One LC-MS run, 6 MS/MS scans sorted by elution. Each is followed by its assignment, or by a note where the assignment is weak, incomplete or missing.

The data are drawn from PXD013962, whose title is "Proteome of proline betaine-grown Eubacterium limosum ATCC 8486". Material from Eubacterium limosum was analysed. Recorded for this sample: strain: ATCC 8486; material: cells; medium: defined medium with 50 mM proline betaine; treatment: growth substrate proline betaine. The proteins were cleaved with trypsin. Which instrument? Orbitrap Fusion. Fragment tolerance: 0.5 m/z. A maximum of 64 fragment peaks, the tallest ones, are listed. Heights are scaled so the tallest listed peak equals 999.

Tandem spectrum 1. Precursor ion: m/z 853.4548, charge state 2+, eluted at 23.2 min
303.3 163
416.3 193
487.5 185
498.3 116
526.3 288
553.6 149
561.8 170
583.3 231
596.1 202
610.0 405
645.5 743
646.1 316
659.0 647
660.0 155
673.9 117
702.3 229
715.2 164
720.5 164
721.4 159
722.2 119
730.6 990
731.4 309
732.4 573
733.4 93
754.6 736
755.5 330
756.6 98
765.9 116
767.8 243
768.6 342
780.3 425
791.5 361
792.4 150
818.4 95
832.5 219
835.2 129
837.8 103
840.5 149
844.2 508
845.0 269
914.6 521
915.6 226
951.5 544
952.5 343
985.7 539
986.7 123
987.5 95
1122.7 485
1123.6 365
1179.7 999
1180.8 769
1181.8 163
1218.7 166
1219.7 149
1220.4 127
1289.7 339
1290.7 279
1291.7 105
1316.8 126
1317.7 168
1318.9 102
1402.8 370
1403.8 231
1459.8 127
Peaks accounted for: y3 = 303.3; y4 = 416.3; y5 = 487.5; a5 = 498.3; b5 = 526.3; y11^2 = 561.8; b6 = 583.3; b12^2 = 610.0; b13^2 = 645.5; y13^2 = 659.0; b7 = 720.5; b15^2 = 730.6; y14^2 = 732.4; y8 = 754.6; y8+i = 755.5; b8 = 791.5; b8+i = 792.4; parent-H2O^2 = 844.2; y9 = 914.6; y9+i = 915.6; b9 = 951.5; b9+i = 952.5; y10 = 985.7; y10+i = 986.7; y11 = 1122.7; y11+i = 1123.6; y12 = 1179.7; y12+i = 1180.8; b12 = 1218.7; b12+i = 1219.7; b13 = 1289.7; b13+i = 1290.7; y13 = 1316.8; b14 = 1402.8; b14+i = 1403.8; b15 = 1459.8
Peptide call: AVAFHGHAC(+57.02)PGLAIGVK isolated at M+1
Estimated confidence: 0.99
Runners-up: none found

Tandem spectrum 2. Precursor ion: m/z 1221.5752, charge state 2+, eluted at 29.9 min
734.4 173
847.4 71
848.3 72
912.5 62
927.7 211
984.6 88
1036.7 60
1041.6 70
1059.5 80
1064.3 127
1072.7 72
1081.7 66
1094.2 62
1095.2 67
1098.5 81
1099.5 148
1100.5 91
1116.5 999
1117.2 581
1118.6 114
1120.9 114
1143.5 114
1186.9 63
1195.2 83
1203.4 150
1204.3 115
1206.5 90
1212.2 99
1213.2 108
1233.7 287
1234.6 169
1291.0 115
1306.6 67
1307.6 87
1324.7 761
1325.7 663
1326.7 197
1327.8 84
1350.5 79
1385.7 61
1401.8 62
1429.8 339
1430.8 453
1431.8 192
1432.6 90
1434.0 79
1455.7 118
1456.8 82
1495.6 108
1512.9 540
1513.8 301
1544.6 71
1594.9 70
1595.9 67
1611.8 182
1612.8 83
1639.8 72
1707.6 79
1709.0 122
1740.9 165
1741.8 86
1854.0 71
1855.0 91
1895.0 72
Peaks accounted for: y7 = 734.4; y8 = 847.4; b9-NH3 = 912.5; y17^2 = 927.7; y9 = 984.6; y20^2 = 1064.3; y10-NH3 = 1081.7; y10 = 1098.5; b11-H2O = 1099.5; y21^2 = 1120.9; parent-H2O^2 = 1212.2; y12-H2O = 1306.6; y12-NH3 = 1307.6; y12 = 1324.7; y12+i = 1325.7; y13 = 1455.7; y13+i = 1456.8; y14 = 1512.9; y14+i = 1513.8; y15 = 1611.8; y15+i = 1612.8; y16 = 1740.9; y16+i = 1741.8; y17 = 1854.0; y17+i = 1855.0
Peptide call: NSLGTDIEVGMPENHIWAGGSEK isolated at M+1
Estimated confidence: 0.99
Runners-up: none found

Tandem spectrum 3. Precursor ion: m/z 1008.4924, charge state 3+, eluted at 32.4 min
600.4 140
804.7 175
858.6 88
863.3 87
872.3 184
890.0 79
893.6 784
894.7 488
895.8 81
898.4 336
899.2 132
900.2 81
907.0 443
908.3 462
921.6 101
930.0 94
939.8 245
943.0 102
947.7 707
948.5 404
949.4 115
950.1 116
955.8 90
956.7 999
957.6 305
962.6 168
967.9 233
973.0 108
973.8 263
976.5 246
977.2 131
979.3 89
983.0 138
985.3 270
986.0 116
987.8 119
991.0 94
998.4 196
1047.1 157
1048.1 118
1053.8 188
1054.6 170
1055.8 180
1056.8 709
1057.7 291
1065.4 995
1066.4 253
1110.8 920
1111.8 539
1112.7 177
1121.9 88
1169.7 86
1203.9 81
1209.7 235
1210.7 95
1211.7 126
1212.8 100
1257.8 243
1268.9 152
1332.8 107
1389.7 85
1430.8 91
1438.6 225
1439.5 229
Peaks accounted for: y5 = 600.4; y8 = 893.6; y8+i = 894.7; b8 = 898.4; b8+i = 899.2; b17^2 = 907.0; b18^2 = 956.7; b19^2 = 985.3; y9 or y20-H2O^2 = 1053.8; b20^2 = 1065.4; y10 = 1110.8; y10+i = 1111.8; y11 = 1209.7; y11+i = 1210.7; b23^2 = 1211.7; b13 = 1439.5
Peptide call: DTNTMVVHNPESNMGNAVGC(+57.02)PPVLQLVK isolated at M+2
Estimated confidence: 0.40
Runners-up: DTNTMVVHNPESNMGN(+0.98)AVGC(+57.02)PPVLQLVK isolated at M+1 (0.25); DTNTMVVHNPESN(+0.98)MGNAVGC(+57.02)PPVLQLVK isolated at M+1 (0.25)

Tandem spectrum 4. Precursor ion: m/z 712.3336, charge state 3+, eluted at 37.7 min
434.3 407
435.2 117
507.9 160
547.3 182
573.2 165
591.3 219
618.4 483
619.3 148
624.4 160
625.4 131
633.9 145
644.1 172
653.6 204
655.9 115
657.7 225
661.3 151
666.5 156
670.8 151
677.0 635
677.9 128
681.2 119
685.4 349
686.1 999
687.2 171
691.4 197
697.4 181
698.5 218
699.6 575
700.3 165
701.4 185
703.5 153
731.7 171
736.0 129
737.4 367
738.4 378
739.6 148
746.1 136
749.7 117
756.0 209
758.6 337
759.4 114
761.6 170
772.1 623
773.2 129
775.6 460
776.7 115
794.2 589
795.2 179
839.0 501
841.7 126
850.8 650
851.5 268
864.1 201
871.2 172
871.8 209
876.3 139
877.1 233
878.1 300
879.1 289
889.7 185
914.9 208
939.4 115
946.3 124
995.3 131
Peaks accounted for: y4 = 434.3; y4+i = 435.2; y5 = 547.3; b5 = 591.3; y6 = 618.4; y6+i = 619.3; y12^2 = 698.5; b6 = 738.4; b12^2 = 758.6; y13^2 = 772.1; b13^2 = 794.2; b14^2 = 850.8
Peptide call: EFTNVFC(+57.02)FNDQIALGAMR isolated at M+2
Estimated confidence: 0.60
Runners-up: EFTNVFC(+57.02)FN(+0.98)DQIALGAMR isolated at M+1 (0.25)

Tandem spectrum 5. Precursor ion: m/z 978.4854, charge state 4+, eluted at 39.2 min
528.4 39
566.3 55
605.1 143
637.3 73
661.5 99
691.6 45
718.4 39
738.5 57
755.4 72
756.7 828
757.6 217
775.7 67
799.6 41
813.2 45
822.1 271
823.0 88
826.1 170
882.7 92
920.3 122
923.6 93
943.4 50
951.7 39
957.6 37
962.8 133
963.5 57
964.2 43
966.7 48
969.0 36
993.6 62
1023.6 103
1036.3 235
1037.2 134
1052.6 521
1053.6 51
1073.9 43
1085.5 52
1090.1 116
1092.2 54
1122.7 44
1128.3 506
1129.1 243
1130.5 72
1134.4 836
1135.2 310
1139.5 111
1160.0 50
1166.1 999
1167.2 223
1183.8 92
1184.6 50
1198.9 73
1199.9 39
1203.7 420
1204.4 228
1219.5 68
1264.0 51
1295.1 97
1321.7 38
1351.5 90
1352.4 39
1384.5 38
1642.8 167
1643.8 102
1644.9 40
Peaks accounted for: b5 = 528.4; y10^2 = 605.1; y11^2 = 661.5; b7-NH3 = 738.5; b7 = 755.4; y19^3 = 756.7; y20^3 = 799.6; b15^2 = 822.1; y14^2 = 826.1; y15^2 = 882.7; b17^2 = 920.3; y23^3 = 923.6; y16^2 = 962.8; b18^2 = 993.6; y26^3 = 1023.6; y17^2 = 1036.3; y27^3 = 1052.6; y18^2 = 1085.5; y28^3 = 1090.1; y29^3 = 1128.3; y19^2 = 1134.4; y20^2 = 1198.9; y31^3 = 1203.7; b23^2 = 1295.1; y11 = 1321.7; b24^2 = 1351.5; b15 = 1642.8; b15+i = 1643.8
Peptide call: DGEIINISLGEKDEEPVFC(+57.02)ITDLLPHLSQEQNQK isolated at M+2
Estimated confidence: 0.40
Runners-up: DGEILNISLGEKDEEPVFC(+57.02)ITDLLPHLSQEQNQK isolated at M+2 (0.40); DGEIIN(+0.98)ISLGEKDEEPVFC(+57.02)ITDLLPHLSQEQNQK isolated at M+1 (0.10); DGEIINISLGEKDEEPVFC(+57.02)ITDLLPHLSQEQN(+0.98)QK isolated at M+1 (0.05)

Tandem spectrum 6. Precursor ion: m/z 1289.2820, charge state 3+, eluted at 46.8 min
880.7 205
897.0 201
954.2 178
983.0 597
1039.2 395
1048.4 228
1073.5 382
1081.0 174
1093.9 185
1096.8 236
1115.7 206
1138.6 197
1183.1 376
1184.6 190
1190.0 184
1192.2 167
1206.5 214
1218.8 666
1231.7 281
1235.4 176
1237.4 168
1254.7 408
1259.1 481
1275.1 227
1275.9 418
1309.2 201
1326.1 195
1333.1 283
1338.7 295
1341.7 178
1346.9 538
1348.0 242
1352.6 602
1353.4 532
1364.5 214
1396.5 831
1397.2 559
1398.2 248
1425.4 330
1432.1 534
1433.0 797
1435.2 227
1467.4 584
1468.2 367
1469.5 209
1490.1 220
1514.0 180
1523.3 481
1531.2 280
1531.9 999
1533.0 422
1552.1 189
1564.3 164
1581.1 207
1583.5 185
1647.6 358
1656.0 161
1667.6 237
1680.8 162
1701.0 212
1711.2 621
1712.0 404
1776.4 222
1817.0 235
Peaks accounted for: y17^2 = 983.0; b10 = 1073.5; y9 = 1184.6; y21^2 = 1190.0; y22^2 = 1218.8; y24^2 = 1346.9; y25^2 = 1396.5; y26^2 = 1432.1; y28^2 = 1531.9; b16 = 1701.0; y31^2 = 1711.2
Peptide call: NSLEEMVQAAVQEGLTSIGFTGHAPLPYEN(+0.98)DWTMK isolated at M+1
Estimated confidence: 0.80
Runners-up: NSLEEMVQAAVQEGLTSIGFTGHAPLPYENDWTMK isolated at M+2 (0.10)